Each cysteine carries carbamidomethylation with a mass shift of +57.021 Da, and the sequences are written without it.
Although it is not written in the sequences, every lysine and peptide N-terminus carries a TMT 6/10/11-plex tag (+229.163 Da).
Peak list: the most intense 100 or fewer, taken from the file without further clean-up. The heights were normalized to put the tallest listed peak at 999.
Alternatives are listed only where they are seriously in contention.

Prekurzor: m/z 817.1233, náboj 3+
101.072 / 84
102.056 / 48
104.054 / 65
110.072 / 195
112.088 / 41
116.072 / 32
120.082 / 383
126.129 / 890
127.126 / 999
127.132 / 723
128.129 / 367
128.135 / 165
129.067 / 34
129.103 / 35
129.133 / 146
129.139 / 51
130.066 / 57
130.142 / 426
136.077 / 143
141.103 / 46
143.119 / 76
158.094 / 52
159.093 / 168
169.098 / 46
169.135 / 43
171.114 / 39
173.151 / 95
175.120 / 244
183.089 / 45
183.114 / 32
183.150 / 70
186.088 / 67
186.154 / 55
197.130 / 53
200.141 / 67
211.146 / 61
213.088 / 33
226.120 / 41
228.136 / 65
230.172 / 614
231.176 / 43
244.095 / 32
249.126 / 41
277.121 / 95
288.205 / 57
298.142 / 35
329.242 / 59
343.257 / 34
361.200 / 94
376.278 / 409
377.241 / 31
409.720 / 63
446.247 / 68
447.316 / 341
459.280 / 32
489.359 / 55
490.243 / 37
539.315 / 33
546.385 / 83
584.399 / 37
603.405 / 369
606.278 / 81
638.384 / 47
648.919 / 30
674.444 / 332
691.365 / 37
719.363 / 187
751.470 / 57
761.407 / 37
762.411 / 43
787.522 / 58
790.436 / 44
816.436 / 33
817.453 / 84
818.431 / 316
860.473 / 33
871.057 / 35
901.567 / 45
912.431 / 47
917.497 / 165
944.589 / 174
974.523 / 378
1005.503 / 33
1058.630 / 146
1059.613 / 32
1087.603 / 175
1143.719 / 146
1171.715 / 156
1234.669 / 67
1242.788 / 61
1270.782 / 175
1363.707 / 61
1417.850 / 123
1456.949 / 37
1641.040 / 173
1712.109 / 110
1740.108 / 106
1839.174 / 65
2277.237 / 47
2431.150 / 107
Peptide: TDCLVVGLFEGQNLAGVAK [0.99]
Chemical formula: C103[13C]8H183N25[15N]2O32S | Calculated monoisotopic mass: 2448.3452 Da | Mass error: +1.2 ppm | Intensity explained: 61% | Protein's organism: Cupriavidus necator | Order not shown by the fragments: T1-D2, G11-Q12
Assigned peaks: y(1) +K at 376.278; y(2) +A at 447.316; y(3) +V at 546.385; y(4) +G at 603.405; y(5) +A at 674.444; y(6) +L at 787.522; y(7) +N at 901.567; b(2) +TD at 446.247; b(3) +C at 606.278; b(4) +L at 719.363; b(6) +VV at 917.497; b(7) +G at 974.523; b(8) +L at 1087.603; b(9) +F at 1234.669; b(10) +E at 1363.707; a(4) at 691.365; a(8) at 1059.613; internal-AGV at 228.136; immonium Q at 101.072; immonium E at 102.056; immonium F at 120.082; intact tag at 230.172; tag reporter at 126.129; tag reporter at 127.126; tag reporter at 127.132; tag reporter at 128.129; tag reporter at 128.135; tag reporter at 129.133; tag reporter at 129.139; tag reporter at 130.142; intact tag iso1 at 231.176

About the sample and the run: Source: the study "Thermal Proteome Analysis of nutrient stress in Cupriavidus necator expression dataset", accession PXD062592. Sampled organism(s): Cupriavidus necator H16. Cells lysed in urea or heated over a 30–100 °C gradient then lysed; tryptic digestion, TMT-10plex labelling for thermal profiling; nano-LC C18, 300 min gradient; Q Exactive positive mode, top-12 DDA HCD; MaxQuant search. Sample conditions: strain: H16; material: cells. Protease for the digest: trypsin. Instrument = Q Exactive. Note that fragments of known charge are reported as if singly charged.